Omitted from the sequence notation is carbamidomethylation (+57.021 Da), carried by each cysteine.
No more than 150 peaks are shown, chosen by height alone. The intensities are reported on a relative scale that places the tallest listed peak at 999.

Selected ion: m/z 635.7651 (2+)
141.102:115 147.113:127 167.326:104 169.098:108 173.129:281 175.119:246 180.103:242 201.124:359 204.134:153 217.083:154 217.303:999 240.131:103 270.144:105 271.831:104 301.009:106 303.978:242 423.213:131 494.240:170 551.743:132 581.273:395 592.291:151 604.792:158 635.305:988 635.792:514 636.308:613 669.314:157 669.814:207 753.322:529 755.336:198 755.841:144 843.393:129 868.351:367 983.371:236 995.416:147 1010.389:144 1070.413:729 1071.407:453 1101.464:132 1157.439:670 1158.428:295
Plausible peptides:
- ISSDDGDSSTMR, 0.99
Mods: none; Formula: C47H79N15O24S; Theoretical neutral mass: 1269.5143 Da; Mass error: +1.1 ppm; Share of listed intensity explained: 36%; Bonds covered: 8 of 11; Source protein: Nipped-B protein (NIPBL, E1BKC4); Residues: 254-265; Protein's organism: Bos taurus; Neutral mass: 1269.516 Da
Labelled peaks:
* 1070.413 = y10
* 1157.439 = y11
* 753.322 = y7
* 581.273 = y5
* 868.351 = y8
* 201.124 = b2
* 173.129 = a2
* 175.119 = y1
* 983.371 = y9
* 494.240 = y4
* 270.144 = b3-H2O

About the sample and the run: Sample origin: Bos taurus. Recorded for this sample: material: testes parenchyma. The proteins had been digested by trypsin. Note that the data were acquired on Q Exactive with HCD fragmentation.